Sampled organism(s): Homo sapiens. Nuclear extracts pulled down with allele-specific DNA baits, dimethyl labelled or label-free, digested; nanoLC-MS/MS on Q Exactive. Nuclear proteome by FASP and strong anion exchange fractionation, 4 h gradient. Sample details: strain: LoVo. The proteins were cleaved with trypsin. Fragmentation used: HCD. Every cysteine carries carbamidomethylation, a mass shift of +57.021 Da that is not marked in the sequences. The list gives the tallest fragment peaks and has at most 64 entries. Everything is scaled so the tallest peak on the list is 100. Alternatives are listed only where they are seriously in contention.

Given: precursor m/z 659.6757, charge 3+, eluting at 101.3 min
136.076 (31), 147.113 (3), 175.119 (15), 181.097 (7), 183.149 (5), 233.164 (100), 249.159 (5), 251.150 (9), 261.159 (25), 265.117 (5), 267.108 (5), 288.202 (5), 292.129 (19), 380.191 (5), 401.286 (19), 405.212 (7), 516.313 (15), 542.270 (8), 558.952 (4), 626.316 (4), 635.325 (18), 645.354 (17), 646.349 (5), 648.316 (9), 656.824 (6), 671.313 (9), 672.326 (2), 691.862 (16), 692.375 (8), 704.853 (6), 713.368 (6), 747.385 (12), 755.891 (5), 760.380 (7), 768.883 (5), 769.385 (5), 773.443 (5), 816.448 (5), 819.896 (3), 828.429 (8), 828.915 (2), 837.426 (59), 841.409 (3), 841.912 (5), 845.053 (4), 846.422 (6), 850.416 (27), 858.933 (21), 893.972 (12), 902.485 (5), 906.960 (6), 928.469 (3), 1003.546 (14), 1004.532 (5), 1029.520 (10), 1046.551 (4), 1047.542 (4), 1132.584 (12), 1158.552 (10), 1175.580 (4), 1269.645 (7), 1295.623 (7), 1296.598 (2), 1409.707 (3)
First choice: [Carbamyl]-FLYQLHETEKEDLIR
Conf.: firm, 99%
Modified residues: carbamylation on the N-terminus | Formula: C89H137N23O28 | Theoretical neutral mass: 1976.0003 Da | Explained intensity: 49% | Bond coverage: 14 of 14 | Protein: U5 small nuclear ribonucleoprotein 200 kDa helicase (SNRNP200, O75643) | Position in protein: 359-373 | Protein's organism: Homo sapiens | Precursor neutral mass: 1976.005 Da | Residues the ladder does not order: none
Fragment annotation:
* 136.076 = Y immonium
* 175.119 = y_1
* 251.150 = internal-LH
* 267.108 = internal-HE
* 288.202 = y_2
* 292.129 = internal-YQ
* 380.191 = internal-LHE
* 401.286 = y_3
* 405.212 = internal-LYQ
* 516.313 = y_4
* 542.270 = internal-YQLH
* 626.316 = y_10-H2O(2+)
* 635.325 = y_10(2+)
* 645.354 = y_5
* 691.862 = y_11(2+)
* 747.385 = y_12-NH3(2+)
* 755.891 = y_12(2+)
* 773.443 = y_6
* 828.429 = y_13-H2O(2+)
* 828.915 = y_13-NH3(2+)
* 837.426 = y_13(2+)
* 893.972 = y_14(2+)
* 902.485 = y_7
* 1003.546 = y_8
* 1132.584 = y_9
* 1269.645 = y_10